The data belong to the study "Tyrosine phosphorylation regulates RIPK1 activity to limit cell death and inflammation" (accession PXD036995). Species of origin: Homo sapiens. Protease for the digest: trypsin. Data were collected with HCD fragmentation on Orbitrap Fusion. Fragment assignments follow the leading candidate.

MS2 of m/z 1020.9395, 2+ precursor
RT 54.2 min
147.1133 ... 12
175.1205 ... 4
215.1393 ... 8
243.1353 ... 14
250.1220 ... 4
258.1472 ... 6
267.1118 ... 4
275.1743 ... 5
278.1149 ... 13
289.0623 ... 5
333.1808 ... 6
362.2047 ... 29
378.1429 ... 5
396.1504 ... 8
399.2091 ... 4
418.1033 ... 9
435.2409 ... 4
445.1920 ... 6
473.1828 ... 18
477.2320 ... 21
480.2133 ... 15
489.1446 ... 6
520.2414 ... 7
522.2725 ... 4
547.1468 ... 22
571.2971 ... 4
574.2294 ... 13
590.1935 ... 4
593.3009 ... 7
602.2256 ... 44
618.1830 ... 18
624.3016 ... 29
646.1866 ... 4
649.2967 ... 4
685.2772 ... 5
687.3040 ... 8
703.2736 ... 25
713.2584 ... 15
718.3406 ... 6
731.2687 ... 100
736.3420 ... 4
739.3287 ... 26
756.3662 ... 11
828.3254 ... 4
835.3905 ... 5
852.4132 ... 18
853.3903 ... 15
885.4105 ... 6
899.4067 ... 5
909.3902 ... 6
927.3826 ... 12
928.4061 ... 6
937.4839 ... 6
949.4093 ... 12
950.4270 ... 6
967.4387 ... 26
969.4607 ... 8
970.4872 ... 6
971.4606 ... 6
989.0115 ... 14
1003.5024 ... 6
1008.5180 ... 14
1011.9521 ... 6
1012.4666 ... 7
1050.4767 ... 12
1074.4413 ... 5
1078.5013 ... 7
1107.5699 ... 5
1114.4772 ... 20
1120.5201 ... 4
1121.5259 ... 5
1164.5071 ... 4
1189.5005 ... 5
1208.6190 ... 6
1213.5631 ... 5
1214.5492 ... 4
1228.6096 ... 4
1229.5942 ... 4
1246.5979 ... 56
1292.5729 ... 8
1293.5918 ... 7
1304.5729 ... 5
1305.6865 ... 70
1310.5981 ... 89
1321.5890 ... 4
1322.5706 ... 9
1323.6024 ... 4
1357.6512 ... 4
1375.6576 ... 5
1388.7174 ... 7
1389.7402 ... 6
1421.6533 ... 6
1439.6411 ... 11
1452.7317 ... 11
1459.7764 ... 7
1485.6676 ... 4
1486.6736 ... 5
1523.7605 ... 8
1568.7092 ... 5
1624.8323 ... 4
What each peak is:
ion	m/z
y1	147.1133
y2	275.1743
y3	362.2047
y4	477.2320
y5	624.3016
y6	739.3287
y7	852.4132
y8	967.4387
y9	1114.4772
y11	1310.5981
y12	1439.6411
b4	473.1828
b5	602.2256
b6	731.2687
b7	828.3254
b8	927.3826
y2-NH3	258.1472
y7-NH3	835.3905
y9-CH4SO	1050.4767
y11-CH4SO	1246.5979
b6-H2O	713.2584
a5	574.2294
a6	703.2736
HE internal	267.1118
C[Trioxidation]H internal	289.0623
HEE-H2O internal	378.1429
HEE internal	396.1504
C[Trioxidation]HE internal	418.1033
AC[Trioxidation]HE internal	489.1446
C[Trioxidation]HEE internal	547.1468
PVM[Oxidation]DLD internal	687.3040
What it could be:
1. IAC[Trioxidation]HEEPVM[Oxidation]DLDFDSQK (85%)
Mods: trioxidation on C3 and oxidation on M9; Formula: C84H129N21O34S2; Theoretical neutral mass: 2039.8452 Da; Explained intensity: 56%; Source protein: Guanine nucleotide-binding protein subunit beta-like protein 1 (GNB1L, Q9BYB4); Position in protein: 204-220